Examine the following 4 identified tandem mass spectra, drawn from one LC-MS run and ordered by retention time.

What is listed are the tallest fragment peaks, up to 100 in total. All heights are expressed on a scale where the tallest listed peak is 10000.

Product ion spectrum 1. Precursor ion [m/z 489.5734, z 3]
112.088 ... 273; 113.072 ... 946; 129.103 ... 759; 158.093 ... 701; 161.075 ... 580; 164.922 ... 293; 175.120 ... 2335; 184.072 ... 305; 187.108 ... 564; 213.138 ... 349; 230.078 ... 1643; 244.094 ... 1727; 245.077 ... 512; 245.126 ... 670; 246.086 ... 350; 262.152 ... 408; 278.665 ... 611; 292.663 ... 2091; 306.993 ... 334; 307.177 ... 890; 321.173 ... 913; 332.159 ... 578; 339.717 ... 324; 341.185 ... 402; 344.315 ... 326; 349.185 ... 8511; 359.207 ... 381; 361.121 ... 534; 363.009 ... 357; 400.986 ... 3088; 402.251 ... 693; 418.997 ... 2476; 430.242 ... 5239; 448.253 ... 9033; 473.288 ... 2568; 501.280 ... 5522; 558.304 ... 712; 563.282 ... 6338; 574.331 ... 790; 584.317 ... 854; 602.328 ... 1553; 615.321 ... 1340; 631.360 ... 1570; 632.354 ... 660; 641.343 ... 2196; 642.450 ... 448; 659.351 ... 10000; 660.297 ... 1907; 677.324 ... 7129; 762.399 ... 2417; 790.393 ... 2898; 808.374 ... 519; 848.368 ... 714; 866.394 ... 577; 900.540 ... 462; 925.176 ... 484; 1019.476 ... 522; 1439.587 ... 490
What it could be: {"RTTAATGMNDVSSR": "99%"}
PTMs: none
Explained intensity: 80%
Source protein: Kinesin-like protein KIF16B (KIF16B, Q96L93)
Taxon: Homo sapiens
Order not shown by the fragments: R1-T3
Peak identities:
  112.09 imm R-NH3
  158.09 y_1-NH3+
  175.12 y_1+
  187.11 int(VS)
  230.08 int(ND)
  245.13 y_2-NH3+
  262.15 y_2+
  292.66 b_6-H2O++
  321.17 b_7-H2O++
  332.16 y_3-NH3+
  349.19 y_3+
  359.21 b_3+
  361.12 int(MND)
  402.25 a_4+
  430.24 b_4+
  448.25 y_4+
  473.29 a_5+
  501.28 b_5+
  563.28 y_5+
  574.33 a_6+
  584.32 b_6-H2O+
  602.33 b_6+
  631.36 a_7+
  641.34 b_7-H2O+
  659.35 b_7+
  660.30 y_6-NH3+
  677.32 y_6+
  762.40 a_8+
  790.39 b_8+
  808.37 y_7+
  848.37 y_8-NH3+

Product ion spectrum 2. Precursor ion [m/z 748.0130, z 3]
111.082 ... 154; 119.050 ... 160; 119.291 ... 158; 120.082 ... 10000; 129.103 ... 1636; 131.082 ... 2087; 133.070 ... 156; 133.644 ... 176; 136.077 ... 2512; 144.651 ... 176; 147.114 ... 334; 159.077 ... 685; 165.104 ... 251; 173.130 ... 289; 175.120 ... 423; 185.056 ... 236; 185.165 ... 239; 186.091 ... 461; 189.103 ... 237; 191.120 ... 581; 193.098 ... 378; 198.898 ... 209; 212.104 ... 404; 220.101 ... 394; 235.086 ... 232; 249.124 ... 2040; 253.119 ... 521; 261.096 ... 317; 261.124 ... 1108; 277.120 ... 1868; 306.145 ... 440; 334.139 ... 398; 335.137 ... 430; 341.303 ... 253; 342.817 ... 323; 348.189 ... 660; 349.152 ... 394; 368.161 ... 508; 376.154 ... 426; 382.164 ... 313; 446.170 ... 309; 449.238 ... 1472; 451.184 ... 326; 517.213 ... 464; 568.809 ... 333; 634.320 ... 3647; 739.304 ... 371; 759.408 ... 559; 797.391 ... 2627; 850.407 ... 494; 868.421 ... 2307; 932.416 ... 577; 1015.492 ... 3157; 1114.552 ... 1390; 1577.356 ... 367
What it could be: {"KSAFEGYNAC[+57.0215]VFAYGQTGSGK": "90%"}
PTMs: carbamidomethylation on C10
Explained intensity: 75%
Source protein: Kinesin-like protein KIF16B (KIF16B, Q96L93)
Taxon: Homo sapiens
Order not shown by the fragments: K1-C10, G15-Q16, G18-G20
Peak identities:
  120.08 imm F
  129.10 y_1-H2O+
  131.08 int(SA-CO)
  136.08 imm Y
  147.11 y_1+
  159.08 int(SA)
  249.12 int(FE-CO)
  277.12 int(FE)
  306.15 int(SAF)
  335.14 int(GYN)
  348.19 y_4+
  349.15 int(YNA)
  449.24 y_5+
  634.32 y_7+
  797.39 y_8+
  850.41 y_9-H2O+
  868.42 y_9+
  1015.49 y_10+
  1114.55 y_11+

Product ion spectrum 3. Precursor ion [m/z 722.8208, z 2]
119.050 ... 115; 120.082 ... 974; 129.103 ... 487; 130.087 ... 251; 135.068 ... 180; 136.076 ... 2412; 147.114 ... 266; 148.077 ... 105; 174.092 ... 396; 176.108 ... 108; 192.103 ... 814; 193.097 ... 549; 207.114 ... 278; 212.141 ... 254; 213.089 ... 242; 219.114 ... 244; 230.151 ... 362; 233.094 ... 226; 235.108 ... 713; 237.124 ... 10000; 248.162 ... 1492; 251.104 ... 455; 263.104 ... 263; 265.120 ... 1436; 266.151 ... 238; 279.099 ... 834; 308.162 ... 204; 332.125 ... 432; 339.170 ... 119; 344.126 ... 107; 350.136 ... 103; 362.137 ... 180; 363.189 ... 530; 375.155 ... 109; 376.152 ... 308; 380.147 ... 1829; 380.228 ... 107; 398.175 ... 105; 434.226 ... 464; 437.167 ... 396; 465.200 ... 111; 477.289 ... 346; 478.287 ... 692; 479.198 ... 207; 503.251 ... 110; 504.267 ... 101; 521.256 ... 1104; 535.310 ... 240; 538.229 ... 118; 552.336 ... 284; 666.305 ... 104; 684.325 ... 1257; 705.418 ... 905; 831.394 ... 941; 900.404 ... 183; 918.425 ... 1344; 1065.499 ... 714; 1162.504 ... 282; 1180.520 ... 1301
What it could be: {"TYDFSFYSADTK": "99%"}
PTMs: none
Explained intensity: 81%
Source protein: Kinesin-like protein KIF16B (KIF16B, Q96L93)
Taxon: Homo sapiens
Order not shown by the fragments: T1-Y2
Peak identities:
  120.08 imm F
  129.10 y_1-H2O+
  130.09 y_1-NH3+
  136.08 imm Y
  147.11 y_1+
  207.11 int(FS-CO)
  230.15 y_2-H2O+
  233.09 int(YS-H2O)
  235.11 int(FS)
  237.12 a_2+
  248.16 y_2+
  251.10 int(YS)
  263.10 int(DF)
  265.12 b_2+
  279.10 int(YD)
  332.13 int(DFS-H2O)
  350.14 int(DFS)
  362.14 b_3-H2O+
  363.19 y_3+
  375.16 int(SADT)
  380.15 b_3+
  398.18 int(SFY)
  434.23 y_4+
  437.17 int(YSAD)
  503.25 y_5-H2O+
  521.26 y_5+
  684.33 y_6+
  831.39 y_7+
  918.43 y_8+
  1065.50 y_9+
  1162.50 y_10-H2O+
  1180.52 y_10+

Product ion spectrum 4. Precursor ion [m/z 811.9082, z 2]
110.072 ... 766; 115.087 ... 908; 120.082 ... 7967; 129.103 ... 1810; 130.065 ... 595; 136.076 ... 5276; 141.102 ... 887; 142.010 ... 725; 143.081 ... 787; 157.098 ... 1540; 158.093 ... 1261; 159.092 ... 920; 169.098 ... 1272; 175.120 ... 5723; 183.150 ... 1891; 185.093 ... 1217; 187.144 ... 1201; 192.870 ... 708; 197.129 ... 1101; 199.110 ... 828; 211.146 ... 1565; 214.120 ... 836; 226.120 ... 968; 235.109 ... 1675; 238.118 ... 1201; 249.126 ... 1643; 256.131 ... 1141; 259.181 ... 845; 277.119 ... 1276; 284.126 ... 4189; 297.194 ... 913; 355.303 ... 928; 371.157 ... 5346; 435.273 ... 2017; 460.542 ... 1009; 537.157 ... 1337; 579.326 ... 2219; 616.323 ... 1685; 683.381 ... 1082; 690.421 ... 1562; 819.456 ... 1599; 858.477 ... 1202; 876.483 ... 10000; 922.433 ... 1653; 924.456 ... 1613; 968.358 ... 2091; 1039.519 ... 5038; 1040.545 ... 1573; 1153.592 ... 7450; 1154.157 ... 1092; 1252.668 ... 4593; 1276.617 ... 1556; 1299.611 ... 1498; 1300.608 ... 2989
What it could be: {"SPADVNYGETLSTLR": "99%"}
PTMs: none
Explained intensity: 49%
Source protein: Kinesin-like protein KIF16B (KIF16B, Q96L93)
Taxon: Homo sapiens
Order not shown by the fragments: S1-P2, N6-Y7, T10-L14
Peak identities:
  136.08 imm Y
  141.10 int(PA-CO)
  157.10 a_2+
  158.09 y_1-NH3+
  169.10 int(PA)
  175.12 y_1+
  185.09 b_2+
  214.12 int(VN)
  238.12 b_3-H2O+
  256.13 b_3+
  284.13 int(PAD)
  371.16 b_4+
  690.42 y_6+
  819.46 y_7+
  858.48 y_8-H2O+
  876.48 y_8+
  1153.59 y_10+
  1252.67 y_11+

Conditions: Derived from Homo sapiens. Dissociation method: HCD.